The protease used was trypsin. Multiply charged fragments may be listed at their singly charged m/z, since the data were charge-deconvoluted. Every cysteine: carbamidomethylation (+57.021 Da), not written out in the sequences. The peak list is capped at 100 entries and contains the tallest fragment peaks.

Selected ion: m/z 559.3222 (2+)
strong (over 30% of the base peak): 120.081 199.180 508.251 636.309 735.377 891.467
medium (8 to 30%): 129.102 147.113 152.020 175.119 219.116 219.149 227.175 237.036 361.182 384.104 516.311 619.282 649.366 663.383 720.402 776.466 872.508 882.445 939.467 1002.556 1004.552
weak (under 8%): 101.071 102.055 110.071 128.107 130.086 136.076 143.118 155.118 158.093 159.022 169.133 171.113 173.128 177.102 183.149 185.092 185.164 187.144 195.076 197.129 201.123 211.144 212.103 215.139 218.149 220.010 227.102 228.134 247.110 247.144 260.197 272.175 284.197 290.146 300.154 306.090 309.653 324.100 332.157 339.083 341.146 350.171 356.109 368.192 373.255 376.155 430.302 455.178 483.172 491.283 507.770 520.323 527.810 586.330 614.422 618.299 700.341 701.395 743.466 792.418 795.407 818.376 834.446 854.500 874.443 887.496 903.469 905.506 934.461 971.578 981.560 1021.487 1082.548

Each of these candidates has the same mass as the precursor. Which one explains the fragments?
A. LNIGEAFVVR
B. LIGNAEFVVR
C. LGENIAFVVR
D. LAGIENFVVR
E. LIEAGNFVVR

Candidate B.

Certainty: 99%
Peak identities:
imm(E) 102.055
imm(F) 120.081
y1-NH3+ 158.093
y1+ 175.119
a2+ 199.180
b2+ 227.175
b3+ 284.197
y3+ 373.255
y4+ 520.323
y5+ 649.366
y6+ 720.402
y7+ 834.446
y8-NH3+ 874.443
y8+ 891.467
y9+ 1004.552